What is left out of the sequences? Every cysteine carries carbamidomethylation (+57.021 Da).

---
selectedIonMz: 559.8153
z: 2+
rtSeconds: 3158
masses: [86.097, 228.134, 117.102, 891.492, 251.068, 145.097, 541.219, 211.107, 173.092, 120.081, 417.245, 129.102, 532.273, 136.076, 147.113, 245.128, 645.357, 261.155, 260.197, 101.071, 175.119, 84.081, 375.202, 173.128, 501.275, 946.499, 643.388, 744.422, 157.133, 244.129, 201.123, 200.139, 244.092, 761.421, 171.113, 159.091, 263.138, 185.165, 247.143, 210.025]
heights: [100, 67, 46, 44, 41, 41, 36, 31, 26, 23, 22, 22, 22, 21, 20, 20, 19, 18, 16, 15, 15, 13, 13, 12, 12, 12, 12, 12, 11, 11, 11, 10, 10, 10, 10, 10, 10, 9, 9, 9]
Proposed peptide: VQFVIDGVNK
Chance of being right: 99%
Not ruled out: none
PTMs: none; Chemical formula: C51H83N13O15; Calculated monoisotopic mass: 1117.6132 Da; Precursor mass error: +2.6 ppm; Share of listed intensity explained: 56%; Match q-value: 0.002; From protein: Arginine kinase (PLOB_00038062, A0ABN8P7C6); Taxon: Porites lobata; Peptide ends: one end was not made by the enzyme
Peak identities: imm. K-NH3 at 84.081; imm. L/I at 86.097; imm. Q at 101.071; imm. F at 120.081; y1-H2O+ at 129.102; y1+ at 147.113; a2+ at 200.139; b2-NH3+ at 211.107; b2+ at 228.134; y2-NH3+ at 244.129; internal FV at 247.143; y2+ at 261.155; b3+ at 375.202; y4+ at 417.245; y9-H2O++ at 501.275; y5+ at 532.273; y6+ at 645.357; y7+ at 744.422; y8+ at 891.492

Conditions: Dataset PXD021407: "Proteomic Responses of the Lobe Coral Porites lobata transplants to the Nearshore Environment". Sample from Porites lobata. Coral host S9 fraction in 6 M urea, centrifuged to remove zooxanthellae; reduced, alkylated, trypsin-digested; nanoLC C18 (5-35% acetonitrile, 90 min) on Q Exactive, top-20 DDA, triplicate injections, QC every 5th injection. Conditions of this sample: material: coral fragment; extract: host S9 post-mitochondrial protein fraction, tryptic digest. The sample was digested using trypsin. Setup: Q Exactive, HCD.